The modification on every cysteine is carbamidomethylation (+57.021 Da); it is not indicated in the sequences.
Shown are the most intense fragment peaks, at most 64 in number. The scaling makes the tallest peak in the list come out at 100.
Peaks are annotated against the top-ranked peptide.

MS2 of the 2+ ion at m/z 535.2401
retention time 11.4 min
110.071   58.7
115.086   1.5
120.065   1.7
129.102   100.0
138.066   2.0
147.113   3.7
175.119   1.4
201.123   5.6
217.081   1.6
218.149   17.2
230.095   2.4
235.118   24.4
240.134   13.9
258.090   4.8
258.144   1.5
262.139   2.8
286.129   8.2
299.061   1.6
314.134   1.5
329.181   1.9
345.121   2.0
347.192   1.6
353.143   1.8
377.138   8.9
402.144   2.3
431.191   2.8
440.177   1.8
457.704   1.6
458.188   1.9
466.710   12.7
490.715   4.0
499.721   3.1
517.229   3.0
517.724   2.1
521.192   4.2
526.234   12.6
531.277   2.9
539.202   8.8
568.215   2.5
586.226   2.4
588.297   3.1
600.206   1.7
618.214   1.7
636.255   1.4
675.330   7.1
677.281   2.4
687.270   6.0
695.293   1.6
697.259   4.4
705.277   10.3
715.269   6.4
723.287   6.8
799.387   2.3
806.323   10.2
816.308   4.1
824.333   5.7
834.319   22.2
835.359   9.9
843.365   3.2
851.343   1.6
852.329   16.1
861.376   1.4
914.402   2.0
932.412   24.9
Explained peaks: 218.149 -> y2 +KA; 347.192 -> y3 +E; 531.277 -> y5 +PS; 588.297 -> y6 +G; 675.330 -> y7 +S; 835.359 -> y8 +C; 932.412 -> y9 +P; 466.710 -> y9²⁺; 235.118 -> b2 +HP; 539.202 -> b5 +CSG; 636.255 -> b6 +P; 723.287 -> b7 +S; 852.329 -> b8 +E; 490.715 -> b9²⁺ +K; 201.123 -> y2-NH3; 329.181 -> y3-H2O; 914.402 -> y9-H2O; 457.704 -> y9-H2O²⁺; 377.138 -> b3-H2O; 521.192 -> b5-H2O; 705.277 -> b7-H2O; 353.143 -> b7-H2O²⁺; 834.319 -> b8-H2O; 695.293 -> a7; 824.333 -> a8; 526.234 -> parent-H2O²⁺; 217.081 -> internal SE; 230.095 -> internal PC-CO; 240.134 -> internal EK-H2O; 258.090 -> internal PC; 258.144 -> internal EK; 314.134 -> internal PSE; 345.121 -> internal PCS; 402.144 -> internal PCSG; 586.226 -> internal PCSGPS; 110.071 -> Imm-H
Plausible peptides:
* HPCSGPSEKA, probability 99%
Theoretical neutral mass: 1068.4658 Da; Explained intensity: 63%; Cleavages seen: 9 of 9; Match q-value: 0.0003; Source protein: Retinal-specific phospholipid-transporting ATPase ABCA4 (ABCA4, F1MWM0); Protein positions: 1301-1310; Species: Bos taurus; Observed mass: 1068.466 Da; Specificity: one end was not made by the enzyme; Stretches of unproven order: none

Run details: Sample origin: Bos taurus. Experimental condition: material: rod outer segment membranes. Digestion of the proteins employed trypsin. Spectra from Orbitrap Exploris 480, fragmentation method HCD.